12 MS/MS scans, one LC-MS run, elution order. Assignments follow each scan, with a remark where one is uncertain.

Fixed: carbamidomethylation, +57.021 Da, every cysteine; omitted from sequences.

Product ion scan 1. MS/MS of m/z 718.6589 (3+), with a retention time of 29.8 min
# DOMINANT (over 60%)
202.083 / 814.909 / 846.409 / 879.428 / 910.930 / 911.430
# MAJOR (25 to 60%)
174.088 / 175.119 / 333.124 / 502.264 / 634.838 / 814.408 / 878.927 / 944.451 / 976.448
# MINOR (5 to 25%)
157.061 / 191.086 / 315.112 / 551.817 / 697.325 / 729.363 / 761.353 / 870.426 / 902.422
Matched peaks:
- a2, 174.088
- y1, 175.119
- b2, 202.083
- b3-H2O, 315.112
- b3, 333.124
- y4, 502.264
- y11++, 697.325
- y12++, 761.353
- y14-CH4SO++, 814.408
- y14-CH4SO++ 13C, 814.909
- y14++, 846.409
- y15-CH4SO++, 878.927
- y15-CH4SO++ 13C, 879.428
- y15-NH3++, 902.422
- y15++, 910.930
- y15++ 13C, 911.430
- y16-CH4SO++, 944.451
- y16++, 976.448
Best hit: NSMEGLQEM[+15.9949]RDSEKPTER as its M+1 isotope (probable)

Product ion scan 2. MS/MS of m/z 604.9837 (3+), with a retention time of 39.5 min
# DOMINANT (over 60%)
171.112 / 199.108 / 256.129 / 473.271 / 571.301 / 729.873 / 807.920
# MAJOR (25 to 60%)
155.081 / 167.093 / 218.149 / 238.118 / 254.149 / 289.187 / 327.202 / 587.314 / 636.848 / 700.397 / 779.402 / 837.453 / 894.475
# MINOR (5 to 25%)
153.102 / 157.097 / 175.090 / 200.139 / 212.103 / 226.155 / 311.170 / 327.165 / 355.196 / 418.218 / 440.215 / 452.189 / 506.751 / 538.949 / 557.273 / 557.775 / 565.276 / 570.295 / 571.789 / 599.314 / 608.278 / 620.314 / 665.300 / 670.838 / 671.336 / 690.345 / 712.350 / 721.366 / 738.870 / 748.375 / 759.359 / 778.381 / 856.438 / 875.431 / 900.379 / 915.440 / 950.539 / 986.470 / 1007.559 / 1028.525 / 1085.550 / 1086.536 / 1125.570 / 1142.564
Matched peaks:
- internal PG, 155.081
- internal GV, 157.097
- a2, 171.112
- b2, 199.108
- y2-H2O, 200.139
- y2, 218.149
- b3-H2O, 238.118
- internal PGV, 254.149
- b3, 256.129
- y3, 289.187
- internal PGVG, 311.170
- a4, 327.202
- b4, 355.196
- internal PGVGE, 440.215
- internal GEHQ, 452.189
- y15+++, 538.949
- y16+++, 571.301
- y11++, 636.848
- b13-NH3++, 690.345
- y13-NH3++, 721.366
- y13++, 729.873
- y14++, 779.402
- y15++, 807.920
- y16++, 856.438
- y8, 894.475
- y9, 1007.559
Best hit: TPGVGEHQLHINP[+15.9949]QAAK (outside chance); TPGVGEHQLH[+15.9949]INPQAAK (outside chance); TPGVGEHQIH[+15.9949]INPQAAK (outside chance)

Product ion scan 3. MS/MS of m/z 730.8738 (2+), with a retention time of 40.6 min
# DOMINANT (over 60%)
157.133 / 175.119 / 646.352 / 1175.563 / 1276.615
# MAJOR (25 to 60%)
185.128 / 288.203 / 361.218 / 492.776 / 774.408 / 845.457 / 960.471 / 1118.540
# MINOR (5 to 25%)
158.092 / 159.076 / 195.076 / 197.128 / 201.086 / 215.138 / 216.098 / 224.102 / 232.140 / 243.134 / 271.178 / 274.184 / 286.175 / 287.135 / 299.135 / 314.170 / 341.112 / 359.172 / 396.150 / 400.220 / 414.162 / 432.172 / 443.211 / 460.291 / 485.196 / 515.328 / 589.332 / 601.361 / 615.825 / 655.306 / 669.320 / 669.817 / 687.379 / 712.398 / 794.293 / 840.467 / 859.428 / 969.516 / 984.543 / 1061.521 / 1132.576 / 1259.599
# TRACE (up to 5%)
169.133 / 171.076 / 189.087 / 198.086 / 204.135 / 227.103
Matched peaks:
- a2, 157.133
- y1-NH3, 158.092
- internal TG, 159.076
- y1, 175.119
- b2, 185.128
- internal IT-H2O, 197.128
- internal TGG-H2O, 198.086
- internal IT, 215.138
- internal TGG, 216.098
- y2, 274.184
- b3, 286.175
- y3, 361.218
- b5, 400.220
- y4, 460.291
- y5, 589.332
- y6, 646.352
- b8-H2O, 669.320
- y7, 774.408
- y8, 845.457
- y9, 960.471
- y10, 1061.521
- y11, 1118.540
- y12, 1175.563
- y13-NH3, 1259.599
- y13, 1276.615
Best hit: AITGGTDAQGEVSVR (secure)

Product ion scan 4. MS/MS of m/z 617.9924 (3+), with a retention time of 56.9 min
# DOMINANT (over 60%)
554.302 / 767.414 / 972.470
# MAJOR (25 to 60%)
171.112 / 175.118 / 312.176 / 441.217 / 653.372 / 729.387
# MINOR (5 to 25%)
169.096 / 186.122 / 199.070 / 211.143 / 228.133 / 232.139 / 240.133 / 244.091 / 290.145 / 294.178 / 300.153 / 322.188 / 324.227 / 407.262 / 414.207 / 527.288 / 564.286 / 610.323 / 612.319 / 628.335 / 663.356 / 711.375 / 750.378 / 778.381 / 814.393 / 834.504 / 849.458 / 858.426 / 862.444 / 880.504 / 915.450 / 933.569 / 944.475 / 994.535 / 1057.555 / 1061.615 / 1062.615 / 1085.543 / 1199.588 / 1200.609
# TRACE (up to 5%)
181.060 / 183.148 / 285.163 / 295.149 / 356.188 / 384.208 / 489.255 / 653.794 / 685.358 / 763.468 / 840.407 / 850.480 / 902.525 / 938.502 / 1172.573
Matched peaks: no ion series assigned
Best hit: unassigned

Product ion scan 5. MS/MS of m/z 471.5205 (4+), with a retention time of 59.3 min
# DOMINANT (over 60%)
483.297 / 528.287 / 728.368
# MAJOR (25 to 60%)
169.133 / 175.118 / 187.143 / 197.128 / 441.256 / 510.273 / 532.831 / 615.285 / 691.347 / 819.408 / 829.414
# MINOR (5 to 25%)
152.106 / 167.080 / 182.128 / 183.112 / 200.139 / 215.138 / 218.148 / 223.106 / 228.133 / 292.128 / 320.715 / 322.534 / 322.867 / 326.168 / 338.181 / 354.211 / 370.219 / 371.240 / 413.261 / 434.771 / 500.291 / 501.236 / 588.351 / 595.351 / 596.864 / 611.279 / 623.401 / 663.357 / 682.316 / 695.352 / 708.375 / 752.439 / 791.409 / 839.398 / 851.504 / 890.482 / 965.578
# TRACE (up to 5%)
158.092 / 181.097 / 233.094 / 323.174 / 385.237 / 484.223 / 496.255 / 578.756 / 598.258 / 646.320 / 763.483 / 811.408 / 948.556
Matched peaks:
- y1-NH3, 158.092
- internal VP-CO, 169.133
- y1, 175.118
- internal VP, 197.128
- internal QV-CO, 200.139
- internal QV, 228.133
- internal YQ, 292.128
- y8+++, 322.534
- y8+++ 13C, 322.867
- b4, 370.219
- y6++, 385.237
- a5, 413.261
- y7++, 434.771
- b5, 441.256
- y8++, 483.297
- a6, 500.291
- b6-H2O, 510.273
- b6, 528.287
- y9++, 532.831
- y10-NH3++, 588.351
- y10++, 596.864
- a7, 663.357
- b7, 691.347
- y6-NH3, 752.439
- a8, 791.409
- b8, 819.408
- y7-NH3, 851.504
- y8-NH3, 948.556
Best hit: RVGGASYQVPVE[+14.0157]IR[+14.0157]PAR (uncertain)

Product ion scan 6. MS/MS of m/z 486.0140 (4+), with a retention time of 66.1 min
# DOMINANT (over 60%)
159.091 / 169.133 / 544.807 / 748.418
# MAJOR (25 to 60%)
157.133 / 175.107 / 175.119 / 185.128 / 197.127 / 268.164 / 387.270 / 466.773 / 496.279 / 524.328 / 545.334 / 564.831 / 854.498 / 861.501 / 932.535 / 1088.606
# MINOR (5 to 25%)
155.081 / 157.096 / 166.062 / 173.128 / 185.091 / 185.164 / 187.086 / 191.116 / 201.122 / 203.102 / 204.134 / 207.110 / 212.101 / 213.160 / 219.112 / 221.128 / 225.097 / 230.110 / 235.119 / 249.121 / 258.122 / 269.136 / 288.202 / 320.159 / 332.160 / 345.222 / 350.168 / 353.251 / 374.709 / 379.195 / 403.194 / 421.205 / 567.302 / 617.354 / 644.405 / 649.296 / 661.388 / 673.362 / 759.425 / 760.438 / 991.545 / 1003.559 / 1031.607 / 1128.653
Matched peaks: no ion series assigned
Best hit: no reliable match

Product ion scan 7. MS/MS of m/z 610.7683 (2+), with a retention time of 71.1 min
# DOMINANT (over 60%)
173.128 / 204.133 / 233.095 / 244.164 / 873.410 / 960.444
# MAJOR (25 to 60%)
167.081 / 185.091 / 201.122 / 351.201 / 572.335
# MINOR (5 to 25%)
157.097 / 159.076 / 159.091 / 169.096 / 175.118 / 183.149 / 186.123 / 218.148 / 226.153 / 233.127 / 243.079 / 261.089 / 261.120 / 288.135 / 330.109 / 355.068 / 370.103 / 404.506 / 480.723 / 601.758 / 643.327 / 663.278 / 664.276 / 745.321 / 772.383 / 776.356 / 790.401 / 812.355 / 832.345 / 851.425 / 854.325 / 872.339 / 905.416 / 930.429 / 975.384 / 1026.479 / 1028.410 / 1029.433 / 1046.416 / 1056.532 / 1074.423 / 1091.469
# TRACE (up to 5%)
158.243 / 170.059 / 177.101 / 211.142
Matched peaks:
- y2-NH3, 201.122
- y2, 218.148
- a2, 233.095
- b2-H2O, 243.079
- b2, 261.089
- b3-H2O, 330.109
- y8++, 480.723
- prec-H2O++, 601.758
- y5, 663.278
- y6, 776.356
- b7-H2O, 854.325
- b7, 872.339
- y7, 873.410
- y8, 960.444
- a9, 1046.416
- b9, 1074.423
- y9, 1091.469
Best hit: EMSPLYEMAK + a sodium ion in place of a proton (+21.982 Da) (site open) (probable)

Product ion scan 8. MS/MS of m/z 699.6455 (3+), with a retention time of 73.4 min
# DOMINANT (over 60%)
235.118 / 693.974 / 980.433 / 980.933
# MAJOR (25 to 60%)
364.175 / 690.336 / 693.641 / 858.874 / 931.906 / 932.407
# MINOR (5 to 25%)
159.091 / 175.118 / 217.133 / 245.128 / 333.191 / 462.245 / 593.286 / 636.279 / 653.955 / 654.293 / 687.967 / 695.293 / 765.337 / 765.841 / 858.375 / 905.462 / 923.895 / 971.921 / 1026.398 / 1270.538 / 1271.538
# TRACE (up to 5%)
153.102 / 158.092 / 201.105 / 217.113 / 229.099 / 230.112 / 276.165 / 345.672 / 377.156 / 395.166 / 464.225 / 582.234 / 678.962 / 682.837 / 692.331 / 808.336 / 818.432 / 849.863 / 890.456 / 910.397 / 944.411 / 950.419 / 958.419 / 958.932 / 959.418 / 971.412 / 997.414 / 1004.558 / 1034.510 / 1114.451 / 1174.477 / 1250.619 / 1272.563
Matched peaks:
- y1-NH3, 158.092
- imm(W), 159.091
- y1, 175.118
- internal PM-CO, 201.105
- internal PF-CO, 217.133
- internal PM, 229.099
- b2, 235.118
- internal PF, 245.128
- y2, 276.165
- y5++, 345.672
- b3-H2O, 364.175
- y3, 462.245
- internal PFWE[+21.9819], 582.234
- y4, 593.286
- y15+++, 653.955
- y15+++ 13C, 654.293
- y5, 690.336
- prec-H2O+++, 693.641
- prec-NH3+++, 693.974
- b11-H2O++, 695.293
- y12++, 765.337
- y12++ 13C, 765.841
- y6, 818.432
- y13-NH3++, 849.863
- y13++, 858.375
- y13++ 13C, 858.874
- y7, 905.462
- y14++, 931.906
- y14++ 13C, 932.407
- y15-NH3++, 971.921
- y15++, 980.433
- y15++ 13C, 980.933
- y8, 1034.510
Best hit: HPFWEETNESKPMWTR and a sodium ion in place of a proton (+21.982 Da), position not fixed by the fragments (probable)

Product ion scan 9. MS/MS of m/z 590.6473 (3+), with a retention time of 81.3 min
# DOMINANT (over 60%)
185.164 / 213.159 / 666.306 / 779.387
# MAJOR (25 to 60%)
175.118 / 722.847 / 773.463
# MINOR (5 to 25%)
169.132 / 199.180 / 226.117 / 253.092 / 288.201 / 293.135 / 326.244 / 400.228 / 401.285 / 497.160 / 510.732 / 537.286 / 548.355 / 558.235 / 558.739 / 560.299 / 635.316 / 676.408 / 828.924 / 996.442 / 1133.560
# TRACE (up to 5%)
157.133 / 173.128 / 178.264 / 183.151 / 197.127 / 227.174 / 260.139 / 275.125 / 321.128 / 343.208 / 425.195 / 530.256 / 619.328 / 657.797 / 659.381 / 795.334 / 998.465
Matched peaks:
- internal PV-CO, 169.132
- y1, 175.118
- a2, 185.164
- internal PV, 197.127
- internal IL-CO, 199.180
- b2, 213.159
- internal GPA, 226.117
- internal IL, 227.174
- b3, 326.244
- y3, 343.208
- y4, 400.228
- y9++, 510.732
- y5, 537.286
- y12-NH3++, 657.797
- y12++, 666.306
- y13++, 722.847
- y14++, 779.387
- y15++, 828.924
Best hit: LVILPVDQGFEHGPAR and a sodium ion in place of a proton (+21.982 Da), position not fixed by the fragments (probable)

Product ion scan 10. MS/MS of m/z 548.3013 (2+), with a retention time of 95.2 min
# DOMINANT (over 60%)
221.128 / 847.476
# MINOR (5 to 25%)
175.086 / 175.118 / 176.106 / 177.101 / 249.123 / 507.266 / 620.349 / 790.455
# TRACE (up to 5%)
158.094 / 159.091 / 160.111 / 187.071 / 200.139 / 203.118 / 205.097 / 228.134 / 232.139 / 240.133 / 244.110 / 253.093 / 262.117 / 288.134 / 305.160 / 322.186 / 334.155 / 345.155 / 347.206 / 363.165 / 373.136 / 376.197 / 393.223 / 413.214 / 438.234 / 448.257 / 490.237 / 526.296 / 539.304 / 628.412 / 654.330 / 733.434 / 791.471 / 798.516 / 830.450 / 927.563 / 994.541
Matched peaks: no ion series assigned
Best hit: unidentified

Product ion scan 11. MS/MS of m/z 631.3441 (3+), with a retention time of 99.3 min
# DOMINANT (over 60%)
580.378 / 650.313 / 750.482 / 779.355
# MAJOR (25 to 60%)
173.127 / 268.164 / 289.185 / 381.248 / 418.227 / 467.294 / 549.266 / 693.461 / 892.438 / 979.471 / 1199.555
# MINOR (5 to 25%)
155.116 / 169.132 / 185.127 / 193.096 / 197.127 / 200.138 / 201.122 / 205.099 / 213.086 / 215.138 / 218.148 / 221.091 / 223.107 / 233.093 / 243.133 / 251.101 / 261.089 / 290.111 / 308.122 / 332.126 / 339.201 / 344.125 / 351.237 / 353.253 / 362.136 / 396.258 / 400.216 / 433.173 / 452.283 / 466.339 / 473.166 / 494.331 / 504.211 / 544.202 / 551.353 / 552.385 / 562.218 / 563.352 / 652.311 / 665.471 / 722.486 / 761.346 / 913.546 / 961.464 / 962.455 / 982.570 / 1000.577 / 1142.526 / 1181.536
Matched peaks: no ion series assigned
Best hit: no confident match

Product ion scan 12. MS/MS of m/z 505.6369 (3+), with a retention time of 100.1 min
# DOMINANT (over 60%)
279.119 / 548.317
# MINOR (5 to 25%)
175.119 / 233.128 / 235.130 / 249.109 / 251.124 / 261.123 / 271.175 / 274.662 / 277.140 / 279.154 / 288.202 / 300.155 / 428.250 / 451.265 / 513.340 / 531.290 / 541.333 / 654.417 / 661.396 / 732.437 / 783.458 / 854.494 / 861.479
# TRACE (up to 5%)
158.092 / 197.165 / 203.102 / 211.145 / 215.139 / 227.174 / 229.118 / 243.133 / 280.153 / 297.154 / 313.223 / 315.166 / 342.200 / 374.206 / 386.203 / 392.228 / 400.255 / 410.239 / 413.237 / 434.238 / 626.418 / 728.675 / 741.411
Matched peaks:
- y1-NH3, 158.092
- y1, 175.119
- internal LP, 211.145
- internal IE-CO, 215.139
- internal LI, 227.174
- internal D[+14.0157]V, 229.118
- internal PY-CO, 233.128
- internal IE, 243.133
- internal PY, 261.123
- y4++, 274.662
- y2, 288.202
- internal AD[+14.0157]V, 300.155
- internal D[+14.0157]VL, 342.200
- internal LPY, 374.206
- a4, 400.255
- b4-H2O, 410.239
- internal AD[+14.0157]VL, 413.237
- b4, 428.250
- y3-NH3, 434.238
- y3, 451.265
- a5, 513.340
- y4-NH3, 531.290
- b5, 541.333
- y4, 548.317
- a6, 626.418
- b6, 654.417
- y5, 661.396
- y6, 732.437
- b7, 783.458
- b8, 854.494
- y7, 861.479
Best hit: KAD[+14.0157]VLIEALPYIR (uncertain); K[+14.0157]ADVLIEALPYIR (outside chance)

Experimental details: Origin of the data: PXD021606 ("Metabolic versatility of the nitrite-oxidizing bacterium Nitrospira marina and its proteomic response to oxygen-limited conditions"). Sample species: Nitrospira marina Nb-295. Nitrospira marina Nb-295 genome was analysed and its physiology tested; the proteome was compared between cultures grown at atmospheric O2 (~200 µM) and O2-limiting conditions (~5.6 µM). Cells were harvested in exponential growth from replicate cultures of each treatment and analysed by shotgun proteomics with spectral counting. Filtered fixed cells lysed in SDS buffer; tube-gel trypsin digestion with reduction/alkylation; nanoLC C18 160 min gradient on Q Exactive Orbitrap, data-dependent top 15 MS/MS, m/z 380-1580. Sample details: strain: Nb-295; material: cells. Protease: trypsin. Data acquired on Q Exactive.